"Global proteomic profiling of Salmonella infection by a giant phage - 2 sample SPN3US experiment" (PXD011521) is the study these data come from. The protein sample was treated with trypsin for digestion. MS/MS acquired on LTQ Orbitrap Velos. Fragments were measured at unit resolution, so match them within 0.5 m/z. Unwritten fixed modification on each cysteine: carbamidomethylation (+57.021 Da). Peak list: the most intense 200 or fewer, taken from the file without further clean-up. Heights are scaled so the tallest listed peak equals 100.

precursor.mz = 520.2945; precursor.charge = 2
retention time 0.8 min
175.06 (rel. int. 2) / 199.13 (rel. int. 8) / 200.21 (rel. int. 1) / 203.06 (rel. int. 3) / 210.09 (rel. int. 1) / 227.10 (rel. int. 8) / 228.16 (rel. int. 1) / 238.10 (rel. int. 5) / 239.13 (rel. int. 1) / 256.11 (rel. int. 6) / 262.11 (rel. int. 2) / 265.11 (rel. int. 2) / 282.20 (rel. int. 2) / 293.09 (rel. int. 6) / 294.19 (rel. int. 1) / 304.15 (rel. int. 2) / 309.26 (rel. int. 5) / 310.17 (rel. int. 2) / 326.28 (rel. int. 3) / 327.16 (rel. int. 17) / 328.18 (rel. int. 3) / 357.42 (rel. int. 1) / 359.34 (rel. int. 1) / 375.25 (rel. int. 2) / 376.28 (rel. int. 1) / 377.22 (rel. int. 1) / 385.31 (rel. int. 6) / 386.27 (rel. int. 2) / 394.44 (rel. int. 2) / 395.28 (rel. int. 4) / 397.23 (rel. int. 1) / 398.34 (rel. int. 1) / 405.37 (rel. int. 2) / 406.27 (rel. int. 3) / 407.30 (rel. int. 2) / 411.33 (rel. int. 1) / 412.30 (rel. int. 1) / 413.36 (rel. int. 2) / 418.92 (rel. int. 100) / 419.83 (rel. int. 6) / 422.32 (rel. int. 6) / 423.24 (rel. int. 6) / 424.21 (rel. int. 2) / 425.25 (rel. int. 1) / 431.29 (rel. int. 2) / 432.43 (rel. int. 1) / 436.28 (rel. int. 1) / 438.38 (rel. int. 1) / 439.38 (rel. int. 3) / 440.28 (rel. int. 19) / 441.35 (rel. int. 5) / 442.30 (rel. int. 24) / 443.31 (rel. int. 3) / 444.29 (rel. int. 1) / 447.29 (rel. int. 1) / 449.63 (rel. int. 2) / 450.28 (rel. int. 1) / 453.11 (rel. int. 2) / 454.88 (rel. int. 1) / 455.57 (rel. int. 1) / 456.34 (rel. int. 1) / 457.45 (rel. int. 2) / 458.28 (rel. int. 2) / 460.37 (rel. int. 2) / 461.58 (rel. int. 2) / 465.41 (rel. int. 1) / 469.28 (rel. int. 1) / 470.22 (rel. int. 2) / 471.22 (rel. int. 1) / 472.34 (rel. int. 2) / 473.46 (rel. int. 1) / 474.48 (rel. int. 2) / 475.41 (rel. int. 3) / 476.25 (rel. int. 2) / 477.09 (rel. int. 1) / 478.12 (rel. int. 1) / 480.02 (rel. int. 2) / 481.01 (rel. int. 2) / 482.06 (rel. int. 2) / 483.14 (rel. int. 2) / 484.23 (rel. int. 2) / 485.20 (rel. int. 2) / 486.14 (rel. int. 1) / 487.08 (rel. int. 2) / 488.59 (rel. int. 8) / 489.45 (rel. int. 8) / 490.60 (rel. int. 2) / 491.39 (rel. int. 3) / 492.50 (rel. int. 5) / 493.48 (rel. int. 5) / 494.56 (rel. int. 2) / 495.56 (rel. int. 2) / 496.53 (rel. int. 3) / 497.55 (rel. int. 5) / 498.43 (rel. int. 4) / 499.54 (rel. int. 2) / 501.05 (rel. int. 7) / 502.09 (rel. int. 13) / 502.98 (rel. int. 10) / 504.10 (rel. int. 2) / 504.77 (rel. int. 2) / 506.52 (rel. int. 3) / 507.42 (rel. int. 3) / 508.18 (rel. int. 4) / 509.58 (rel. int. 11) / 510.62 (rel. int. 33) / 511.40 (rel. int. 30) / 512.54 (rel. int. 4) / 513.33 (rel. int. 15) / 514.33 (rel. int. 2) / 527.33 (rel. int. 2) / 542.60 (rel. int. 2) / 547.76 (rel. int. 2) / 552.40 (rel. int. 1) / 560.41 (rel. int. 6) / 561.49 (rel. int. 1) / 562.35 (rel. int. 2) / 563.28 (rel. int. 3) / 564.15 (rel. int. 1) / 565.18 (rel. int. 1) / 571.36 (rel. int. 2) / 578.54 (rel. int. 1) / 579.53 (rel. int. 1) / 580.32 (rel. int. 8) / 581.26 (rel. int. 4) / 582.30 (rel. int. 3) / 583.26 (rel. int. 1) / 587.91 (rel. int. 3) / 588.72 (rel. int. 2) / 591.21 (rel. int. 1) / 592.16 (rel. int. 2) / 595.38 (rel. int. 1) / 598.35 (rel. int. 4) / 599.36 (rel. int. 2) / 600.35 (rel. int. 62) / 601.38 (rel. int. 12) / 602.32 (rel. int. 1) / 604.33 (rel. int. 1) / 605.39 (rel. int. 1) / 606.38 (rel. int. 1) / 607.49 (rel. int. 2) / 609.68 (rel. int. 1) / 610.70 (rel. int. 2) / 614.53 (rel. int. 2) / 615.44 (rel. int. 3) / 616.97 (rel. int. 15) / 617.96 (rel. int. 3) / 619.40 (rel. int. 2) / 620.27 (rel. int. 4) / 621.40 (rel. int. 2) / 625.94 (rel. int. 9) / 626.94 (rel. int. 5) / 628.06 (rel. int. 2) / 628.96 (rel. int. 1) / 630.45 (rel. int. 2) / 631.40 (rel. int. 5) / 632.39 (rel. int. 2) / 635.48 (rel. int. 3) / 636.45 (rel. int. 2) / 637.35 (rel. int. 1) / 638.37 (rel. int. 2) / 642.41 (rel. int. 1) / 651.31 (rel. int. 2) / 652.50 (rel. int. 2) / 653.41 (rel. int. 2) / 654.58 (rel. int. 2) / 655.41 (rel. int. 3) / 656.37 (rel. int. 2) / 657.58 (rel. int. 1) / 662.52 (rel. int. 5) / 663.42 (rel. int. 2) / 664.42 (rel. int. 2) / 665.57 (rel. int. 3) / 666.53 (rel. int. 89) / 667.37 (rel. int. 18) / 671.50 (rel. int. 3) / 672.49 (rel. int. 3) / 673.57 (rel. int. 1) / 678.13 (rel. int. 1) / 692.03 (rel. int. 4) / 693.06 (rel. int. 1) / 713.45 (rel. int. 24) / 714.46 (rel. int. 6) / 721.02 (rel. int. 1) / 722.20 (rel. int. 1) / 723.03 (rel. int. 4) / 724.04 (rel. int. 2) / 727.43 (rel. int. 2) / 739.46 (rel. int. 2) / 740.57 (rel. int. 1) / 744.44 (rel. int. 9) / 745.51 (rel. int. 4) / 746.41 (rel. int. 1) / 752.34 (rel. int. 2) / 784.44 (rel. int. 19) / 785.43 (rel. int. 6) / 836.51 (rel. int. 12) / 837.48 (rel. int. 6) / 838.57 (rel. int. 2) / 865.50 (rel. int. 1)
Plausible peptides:
#1 [Acetyl]-VNAISAGPIR	0.70
Precursor neutral mass: 1038.574 Da
Ions assigned:
| m/z | ion |
|---|---|
| 175.06 | y1 |
| 238.10 | b2-H2O |
| 256.11 | b2 |
| 309.26 | b3-H2O |
| 327.16 | b3 |
| 385.31 | y3 |
| 386.27 | y3 isotope |
| 422.32 | b4-H2O |
| 440.28 | b4 |
| 441.35 | b4 isotope |
| 442.30 | y4 |
| 443.31 | y4 isotope |
| 513.33 | y5 |
| 514.33 | y5 isotope |
| 580.32 | b6-H2O |
| 598.35 | b6 |
| 600.35 | y6 |
| 601.38 | y6 isotope |
| 655.41 | b7 |
| 656.37 | b7 isotope |
| 713.45 | y7 |
| 714.46 | y7 isotope |
| 752.34 | b8 |
| 784.44 | y8 |
| 785.43 | y8 isotope |